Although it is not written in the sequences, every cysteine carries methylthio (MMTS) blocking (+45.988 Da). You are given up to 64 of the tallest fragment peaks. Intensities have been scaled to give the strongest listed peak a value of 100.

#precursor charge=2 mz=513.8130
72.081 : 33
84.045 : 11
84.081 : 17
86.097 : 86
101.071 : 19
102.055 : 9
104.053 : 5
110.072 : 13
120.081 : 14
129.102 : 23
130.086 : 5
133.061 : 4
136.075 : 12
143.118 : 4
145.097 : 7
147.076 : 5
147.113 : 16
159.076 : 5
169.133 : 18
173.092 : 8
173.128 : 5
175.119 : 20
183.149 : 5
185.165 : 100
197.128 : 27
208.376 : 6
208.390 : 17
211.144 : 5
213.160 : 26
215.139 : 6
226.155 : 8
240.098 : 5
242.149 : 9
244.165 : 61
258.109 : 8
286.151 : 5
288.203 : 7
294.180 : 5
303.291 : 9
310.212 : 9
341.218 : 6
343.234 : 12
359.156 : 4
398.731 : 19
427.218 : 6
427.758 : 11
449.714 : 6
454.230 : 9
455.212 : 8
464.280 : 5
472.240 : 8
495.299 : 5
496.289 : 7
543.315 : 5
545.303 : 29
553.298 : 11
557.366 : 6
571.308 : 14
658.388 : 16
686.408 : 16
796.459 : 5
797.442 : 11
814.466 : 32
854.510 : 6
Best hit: VIQETIVPK [99%]
Elemental formula: C47H83N11O14 | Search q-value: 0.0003 | Peptide ends: one end was not made by the enzyme
Peak annotations: {"imm V": 72.081, "imm E-H2O": 84.045, "imm K-NH3": 84.081, "imm L/I": 86.097, "imm Q": 101.071, "imm E": 102.055, "y1-H2O": 129.102, "y1-NH3": 130.086, "y1": 147.113, "internal VP-CO": 169.133, "a2": 185.165, "internal VP": 197.128, "b2": 213.160, "internal TI": 215.139, "y2-H2O": 226.155, "internal QE-H2O": 240.098, "internal IQ": 242.149, "y2": 244.165, "internal QE": 258.109, "internal IVP": 310.212, "b3": 341.218, "y3": 343.234, "internal QET": 359.156, "y7-H2O(2+)": 398.731, "y8(2+)": 464.280, "internal IQET": 472.240, "a5": 543.315, "b5-H2O": 553.298, "y5": 557.366, "b5": 571.308, "y6": 686.408, "y7-H2O": 796.459, "y7-NH3": 797.442, "y7": 814.466}

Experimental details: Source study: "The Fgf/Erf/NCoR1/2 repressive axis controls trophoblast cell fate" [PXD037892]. The sample under study is from Mus musculus. Conditions of this sample: strain: TSGFP trophoblast stem cell line; material: trophoblast stem cells; genotype: Tbl1x-3xFlag overexpression; treatment: PD0325901; dose: 3 µM; extract: anti-FLAG co-immunoprecipitation of nuclear extract, on-bead digest; method: Q Exactive HF. Digest: trypsin. For these spectra the fragmentation method was HCD.